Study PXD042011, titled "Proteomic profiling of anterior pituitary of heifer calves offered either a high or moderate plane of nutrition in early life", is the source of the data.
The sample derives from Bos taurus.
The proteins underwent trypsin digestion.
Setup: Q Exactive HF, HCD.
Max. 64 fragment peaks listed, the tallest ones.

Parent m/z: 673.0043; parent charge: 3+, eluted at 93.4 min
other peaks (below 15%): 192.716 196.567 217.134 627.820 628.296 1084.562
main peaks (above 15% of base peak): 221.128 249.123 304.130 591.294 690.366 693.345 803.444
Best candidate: TFYKPDWFEIVESEVK
Conf.: fairly high, 90%
Modifications: none
Calculated mass: 2015.9880 Da
Backbone bonds with an ion: 4 of 15
Interpreted peaks: a2 221.128, b2 249.123, y5 591.294, y6 690.366, y7 803.444